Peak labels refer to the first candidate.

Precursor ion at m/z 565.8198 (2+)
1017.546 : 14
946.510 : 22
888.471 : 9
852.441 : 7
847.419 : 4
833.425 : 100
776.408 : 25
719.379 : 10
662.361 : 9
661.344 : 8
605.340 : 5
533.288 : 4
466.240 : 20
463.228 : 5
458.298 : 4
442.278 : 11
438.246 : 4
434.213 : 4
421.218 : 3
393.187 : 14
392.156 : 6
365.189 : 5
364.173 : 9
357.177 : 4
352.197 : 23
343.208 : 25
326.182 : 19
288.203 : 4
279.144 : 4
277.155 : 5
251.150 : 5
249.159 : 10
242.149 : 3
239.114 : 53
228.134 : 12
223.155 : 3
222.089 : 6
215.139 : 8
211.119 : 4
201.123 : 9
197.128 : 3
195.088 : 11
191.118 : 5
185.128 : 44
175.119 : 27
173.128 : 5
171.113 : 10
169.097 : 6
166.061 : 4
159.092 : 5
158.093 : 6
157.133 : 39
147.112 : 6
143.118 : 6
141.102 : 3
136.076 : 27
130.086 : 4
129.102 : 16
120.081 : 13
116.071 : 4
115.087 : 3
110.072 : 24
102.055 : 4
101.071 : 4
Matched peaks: 175.119 = y1, 343.208 = y3, 442.278 = y4, 605.340 = y5, 662.361 = y6, 719.379 = y7, 776.408 = y8, 833.425 = y9, 946.510 = y10, 1017.546 = y11, 185.128 = b2, 158.093 = y1-NH3, 326.182 = y3-NH3, 157.133 = a2, 141.102 = int PA-CO, 143.118 = int IG-CO, 169.097 = int PA, 171.113 = int IG, 197.128 = int VP, 228.134 = int IGG, 242.149 = int AIG, 136.076 = immonium Y
Proposed peptide: IAIGGGGYVPAR (prob. 99%)
Theoretical neutral mass: 1129.6244 Da
Matched intensity: 55%
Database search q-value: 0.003
Protein match: Xanthine phosphoribosyltransferase 1 (NCU05542, Q7S721)
Location: 33-44
Neutral mass: 1129.625 Da
Termini: one end was not made by the enzyme

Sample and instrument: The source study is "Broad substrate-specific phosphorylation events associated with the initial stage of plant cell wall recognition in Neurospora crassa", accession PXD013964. The sample derives from Neurospora crassa. Sample conditions: strain: FGSC 2489; genotype: wild type; medium: Vogel's salts, pre-grown on 2% sucrose; treatment: glucomannodextrins; dose: 2 mM; time: 2 minute. The proteins were cleaved with trypsin. Acquisition instrument: Q Exactive.